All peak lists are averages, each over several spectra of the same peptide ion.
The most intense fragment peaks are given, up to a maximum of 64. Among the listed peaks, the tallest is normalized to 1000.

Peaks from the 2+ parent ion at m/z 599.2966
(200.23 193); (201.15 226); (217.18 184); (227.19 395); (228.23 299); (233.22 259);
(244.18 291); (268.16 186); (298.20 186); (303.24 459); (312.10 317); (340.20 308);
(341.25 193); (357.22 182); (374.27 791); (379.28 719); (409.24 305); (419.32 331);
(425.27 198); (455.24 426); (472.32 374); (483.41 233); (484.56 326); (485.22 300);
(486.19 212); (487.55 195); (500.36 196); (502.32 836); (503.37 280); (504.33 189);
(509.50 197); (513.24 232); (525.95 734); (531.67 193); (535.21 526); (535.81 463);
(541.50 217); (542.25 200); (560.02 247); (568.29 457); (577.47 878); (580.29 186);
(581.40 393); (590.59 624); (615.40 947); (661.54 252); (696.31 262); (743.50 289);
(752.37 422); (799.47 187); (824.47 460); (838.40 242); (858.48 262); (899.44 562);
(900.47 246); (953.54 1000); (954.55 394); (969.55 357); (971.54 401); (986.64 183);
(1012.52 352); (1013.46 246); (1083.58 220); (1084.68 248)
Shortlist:
1. Q(-17.03)DLDQLQAGAR | 99%
Modified residues: cyclisation to pyroglutamate on Q1
Theoretical neutral mass: 1196.5786 Da
Matched intensity: 32%
Cleavages seen: 7 of 10
Protein: Cysteine--tRNA ligase (cysS, P21888)
Location: 158-168
Protein's organism: Escherichia coli
Residues the ladder does not order: Q1-D2, G9-R11
Assigned peaks:
- b_2, 227.19
- y_3, 303.24
- a_3, 312.10
- b_3, 340.20
- y_4-NH3, 357.22
- y_4, 374.27
- b_4, 455.24
- y_5, 502.32
- y_5 isotope, 503.37
- p-H2O++, 590.59
- y_6, 615.40
- b_6, 696.31
- y_7, 743.50
- b_7, 824.47
- y_8, 858.48
- y_9, 971.54

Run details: The sample was taken from Escherichia coli. Note that fragmentation was by HCD. The fragment scans are low resolution (about ±0.5 m/z).